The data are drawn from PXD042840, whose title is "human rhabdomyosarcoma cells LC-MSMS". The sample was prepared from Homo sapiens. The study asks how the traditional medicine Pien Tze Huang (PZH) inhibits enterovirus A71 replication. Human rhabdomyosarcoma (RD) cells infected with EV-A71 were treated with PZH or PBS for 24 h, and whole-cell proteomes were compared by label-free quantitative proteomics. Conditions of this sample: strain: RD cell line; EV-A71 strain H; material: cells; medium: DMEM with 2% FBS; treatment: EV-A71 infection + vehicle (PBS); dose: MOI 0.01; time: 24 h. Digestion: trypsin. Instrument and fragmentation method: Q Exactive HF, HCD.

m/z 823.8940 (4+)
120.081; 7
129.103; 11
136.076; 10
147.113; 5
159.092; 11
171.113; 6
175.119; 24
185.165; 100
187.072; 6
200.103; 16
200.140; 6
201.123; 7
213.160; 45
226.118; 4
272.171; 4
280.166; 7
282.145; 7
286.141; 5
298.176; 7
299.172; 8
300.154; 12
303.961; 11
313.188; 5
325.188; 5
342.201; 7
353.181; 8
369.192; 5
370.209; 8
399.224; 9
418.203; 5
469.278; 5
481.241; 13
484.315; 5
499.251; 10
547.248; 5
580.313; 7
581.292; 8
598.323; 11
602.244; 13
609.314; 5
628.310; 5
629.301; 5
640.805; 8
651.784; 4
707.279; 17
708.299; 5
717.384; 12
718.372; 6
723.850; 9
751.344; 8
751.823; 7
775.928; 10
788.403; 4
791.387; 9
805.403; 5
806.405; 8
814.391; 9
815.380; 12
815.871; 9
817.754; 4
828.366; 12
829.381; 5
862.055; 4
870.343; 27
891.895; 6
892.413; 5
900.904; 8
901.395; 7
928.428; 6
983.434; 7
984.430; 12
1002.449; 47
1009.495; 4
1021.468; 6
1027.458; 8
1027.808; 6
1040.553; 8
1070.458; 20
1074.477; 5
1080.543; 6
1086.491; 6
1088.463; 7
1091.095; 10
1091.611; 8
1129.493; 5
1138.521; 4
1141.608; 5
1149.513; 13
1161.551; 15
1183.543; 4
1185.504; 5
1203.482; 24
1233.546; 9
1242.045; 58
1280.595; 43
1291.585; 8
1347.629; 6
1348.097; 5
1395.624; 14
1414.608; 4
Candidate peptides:
1. LVEGLAQVPQGHC(cam)EEHLDPLSIYC(cam)EQDR [99%]
Elemental formula: C140H218N40O48S2 | Calculated mass: 3291.5289 Da | Precursor mass error: +5.5 ppm | Intensity explained: 49% | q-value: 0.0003 | From protein: Tripartite motif-containing protein 72 (TRIM72, Q6ZMU5) | Position in protein: 74-101
Peaks accounted for: 175.12 is y1, 418.20 is y3, 547.25 is y4, 707.28 is y5, 870.34 is y6, 983.43 is y7, 1070.46 is y8, 1183.54 is y9, 1280.60 is y10, 640.81 is y10^2, 1395.62 is y11, 1129.49 is y18^2, 1242.05 is y20^2, 828.37 is y20^3, 1291.59 is y21^2, 213.16 is b2, 342.20 is b3, 399.22 is b4, 185.17 is a2, 171.11 is internal GL, 187.07 is internal EG, 200.10 is internal AQ, 201.12 is internal LS, 226.12 is internal PQ, 280.17 is internal PLS-H2O, 282.15 is internal EGL-H2O, 286.14 is internal VEG, 298.18 is internal PLS, 299.17 is internal AQV, 300.15 is internal EGL, 313.19 is internal LAQ, 325.19 is internal QVP, 370.21 is internal GLAQ, 136.08 is Imm-Y